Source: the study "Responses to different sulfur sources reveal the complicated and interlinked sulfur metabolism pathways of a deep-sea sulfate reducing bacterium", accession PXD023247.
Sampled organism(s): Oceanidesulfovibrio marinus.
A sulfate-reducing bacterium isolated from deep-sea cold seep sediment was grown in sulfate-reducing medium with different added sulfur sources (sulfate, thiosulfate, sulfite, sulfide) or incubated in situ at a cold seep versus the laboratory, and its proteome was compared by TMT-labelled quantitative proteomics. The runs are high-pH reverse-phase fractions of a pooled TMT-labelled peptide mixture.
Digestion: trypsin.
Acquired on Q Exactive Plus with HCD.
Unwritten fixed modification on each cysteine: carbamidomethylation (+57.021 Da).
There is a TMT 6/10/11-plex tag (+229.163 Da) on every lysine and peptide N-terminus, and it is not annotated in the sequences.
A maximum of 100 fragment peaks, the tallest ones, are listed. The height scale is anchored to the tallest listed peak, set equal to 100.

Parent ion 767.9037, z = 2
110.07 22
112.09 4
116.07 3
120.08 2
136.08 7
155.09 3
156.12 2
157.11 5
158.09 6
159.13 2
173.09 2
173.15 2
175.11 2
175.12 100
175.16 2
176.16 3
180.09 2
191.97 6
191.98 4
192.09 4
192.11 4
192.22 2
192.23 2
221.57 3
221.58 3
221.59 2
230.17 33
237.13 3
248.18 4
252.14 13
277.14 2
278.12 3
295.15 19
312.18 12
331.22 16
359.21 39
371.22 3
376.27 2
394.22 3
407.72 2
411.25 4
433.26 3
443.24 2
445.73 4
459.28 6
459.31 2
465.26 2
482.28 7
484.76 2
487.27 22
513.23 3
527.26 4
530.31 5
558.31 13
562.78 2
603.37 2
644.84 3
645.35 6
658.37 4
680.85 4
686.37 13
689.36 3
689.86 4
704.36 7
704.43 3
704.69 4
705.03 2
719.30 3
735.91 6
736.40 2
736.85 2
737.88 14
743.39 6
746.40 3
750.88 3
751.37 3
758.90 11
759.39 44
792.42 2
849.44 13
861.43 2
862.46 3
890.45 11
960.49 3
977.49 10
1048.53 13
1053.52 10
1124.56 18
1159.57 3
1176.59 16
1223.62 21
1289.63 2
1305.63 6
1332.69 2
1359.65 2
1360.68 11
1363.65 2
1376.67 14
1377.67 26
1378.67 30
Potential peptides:
  EQAQGFYAVHR - confident
Modified residues: only the fixed ones; Explained intensity: 69%; Cleavages seen: 10 of 10; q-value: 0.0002; Measured neutral mass: 1533.793 Da
Fragment ions: y1 = 175.12, parent-NH3++ = 759.39, b1 = 359.21, whole tag = 230.17, immonium H = 110.07, b2 = 487.27, b9 = 1223.62, y2-NH3 = 295.15, b8 = 1124.56, y10 = 1176.59, a1 = 331.22, y7 = 849.44, b3 = 558.31, b4 = 686.37, y9 = 1048.53, y2 = 312.18, b6 = 890.45, parent-H2O++ = 758.90, b10 = 1360.68, y8 = 977.49, b7 = 1053.52, immonium Y = 136.08, y4 = 482.28, y5 = 645.35, b5 = 743.39, y1-NH3 = 158.09, a2 = 459.28, a3 = 530.31, y1-H2O = 157.11, y3 = 411.25, b10++ = 680.85, immonium R-NH3 = 112.09, a4 = 658.37, VH internal = 237.13, y3-NH3 = 394.22, a6 = 862.46, y10-NH3 = 1159.57, immonium F = 120.08, a10 = 1332.69, y6 = 792.42, y4-NH3 = 465.26